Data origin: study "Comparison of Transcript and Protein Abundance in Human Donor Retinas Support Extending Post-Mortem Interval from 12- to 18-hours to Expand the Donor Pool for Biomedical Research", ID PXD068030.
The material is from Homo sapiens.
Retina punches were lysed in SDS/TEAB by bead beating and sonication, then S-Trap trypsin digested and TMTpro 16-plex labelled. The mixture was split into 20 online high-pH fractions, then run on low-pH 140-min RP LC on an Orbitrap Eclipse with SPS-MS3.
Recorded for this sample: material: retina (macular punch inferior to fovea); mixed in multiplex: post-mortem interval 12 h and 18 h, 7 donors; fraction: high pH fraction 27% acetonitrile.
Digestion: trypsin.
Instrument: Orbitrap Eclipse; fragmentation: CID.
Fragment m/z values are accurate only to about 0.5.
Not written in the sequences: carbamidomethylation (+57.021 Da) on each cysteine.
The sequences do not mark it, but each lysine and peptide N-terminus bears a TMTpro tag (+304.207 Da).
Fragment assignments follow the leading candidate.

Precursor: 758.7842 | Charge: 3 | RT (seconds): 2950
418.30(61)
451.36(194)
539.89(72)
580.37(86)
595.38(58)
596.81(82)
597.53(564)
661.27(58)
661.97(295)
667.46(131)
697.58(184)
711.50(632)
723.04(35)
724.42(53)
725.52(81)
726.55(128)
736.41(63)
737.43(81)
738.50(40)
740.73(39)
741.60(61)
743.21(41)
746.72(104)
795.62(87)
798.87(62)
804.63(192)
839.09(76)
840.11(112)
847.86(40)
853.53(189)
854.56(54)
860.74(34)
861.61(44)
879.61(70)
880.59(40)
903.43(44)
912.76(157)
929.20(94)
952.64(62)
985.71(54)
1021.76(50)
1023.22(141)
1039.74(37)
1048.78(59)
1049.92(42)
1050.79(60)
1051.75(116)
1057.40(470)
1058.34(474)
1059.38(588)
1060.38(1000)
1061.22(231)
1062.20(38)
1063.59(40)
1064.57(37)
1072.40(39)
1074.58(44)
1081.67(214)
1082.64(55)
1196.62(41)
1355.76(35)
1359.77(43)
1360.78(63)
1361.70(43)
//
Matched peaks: [(451.36, "y1 +K"), (580.37, "y2 +E"), (667.46, "y3 +S"), (853.53, "y5 +VS"), (952.64, "y6 +V"), (1081.67, "y7 +E"), (1196.62, "y8 +D"), (879.61, "y10++ +KE"), (929.20, "y11++ +V"), (418.30, "b1 +L"), (539.89, "b4++ +VKE"), (597.53, "b5++ +D"), (661.97, "b6++ +E"), (711.50, "b7++ +V"), (804.63, "b9++ +VS"), (912.76, "b11++ +SE"), (736.41, "y4-H2O"), (737.43, "y4-NH3"), (1063.59, "y7-H2O"), (795.62, "b9-H2O++"), (1050.79, "a4"), (738.50, "y4-NH3 isotope"), (854.56, "y5 isotope"), (1082.64, "y7 isotope")]
Hits:
1. LVKEDEVVSSEK: confident
Chemical formula: C82[13C]21H175N17[15N]6O32
Calculated monoisotopic mass: 2273.3300 Da
Precursor mass error: +0.3 ppm
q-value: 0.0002
Protein match: Reticulon-4 (RTN4, Q9NQC3)
Species: Homo sapiens
Order not shown by the fragments: K3-E4, V8-S9